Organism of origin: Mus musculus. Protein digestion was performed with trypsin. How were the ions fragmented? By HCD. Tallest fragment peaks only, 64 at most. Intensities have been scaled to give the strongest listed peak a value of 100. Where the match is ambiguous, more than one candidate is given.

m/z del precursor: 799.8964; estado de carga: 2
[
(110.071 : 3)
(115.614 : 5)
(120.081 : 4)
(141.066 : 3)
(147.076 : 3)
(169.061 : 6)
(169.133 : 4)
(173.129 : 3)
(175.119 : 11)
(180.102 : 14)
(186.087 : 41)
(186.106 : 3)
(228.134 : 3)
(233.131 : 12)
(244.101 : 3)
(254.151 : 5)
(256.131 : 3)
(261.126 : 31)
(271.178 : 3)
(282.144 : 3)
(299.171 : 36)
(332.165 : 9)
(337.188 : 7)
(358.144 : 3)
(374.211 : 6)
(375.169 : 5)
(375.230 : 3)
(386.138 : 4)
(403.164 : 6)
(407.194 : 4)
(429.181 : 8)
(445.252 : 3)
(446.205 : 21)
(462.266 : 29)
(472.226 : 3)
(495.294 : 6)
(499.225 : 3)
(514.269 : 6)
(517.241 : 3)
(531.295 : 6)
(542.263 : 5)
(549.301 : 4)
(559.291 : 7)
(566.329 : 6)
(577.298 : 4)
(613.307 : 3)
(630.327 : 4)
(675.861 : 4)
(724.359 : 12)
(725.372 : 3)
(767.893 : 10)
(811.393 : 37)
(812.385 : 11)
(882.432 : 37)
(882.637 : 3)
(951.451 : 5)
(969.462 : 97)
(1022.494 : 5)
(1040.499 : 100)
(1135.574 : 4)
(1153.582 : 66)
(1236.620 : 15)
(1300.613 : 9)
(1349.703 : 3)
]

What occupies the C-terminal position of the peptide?
Arginine (R)

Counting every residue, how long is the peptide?
The peptide is 15 residues long.

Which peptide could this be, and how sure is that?
ANLM[Oxidation]LASASFDSTVR (99%)

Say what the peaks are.
Imm-F 120.08 | b2-NH3 169.06 | y1 175.12 | b2 186.09 | int NL 228.13 | int LM[Oxidation]-CO 233.13 | int LM[Oxidation] 261.13 | a3 271.18 | b3-NH3 282.14 | b3 299.17 | int M[Oxidation]LA 332.17 | int LM[Oxidation]L 374.21 | int NLM[Oxidation] 375.17 | y3 375.23 | b4-NH3 429.18 | b4 446.21 | y4 462.27 | b5-CH4SO 495.29 | a5 531.30 | b5-NH3 542.26 | b5 559.29 | b6-CH4SO 566.33 | y5 577.30 | b6 630.33 | y6 724.36 | precursor-CH4SO++ 767.89 | y7 811.39 | y8 882.43 | y9-H2O 951.45 | y9 969.46 | b10 1022.49 | y10 1040.50 | y11-H2O 1135.57 | y11 1153.58 | y12-CH4SO 1236.62 | y12 1300.61 | y13-CH4SO 1349.70

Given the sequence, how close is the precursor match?
Theoretical m/z = 799.8958, thus error = +0.8 ppm.

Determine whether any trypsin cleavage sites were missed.
Missed sites: 0.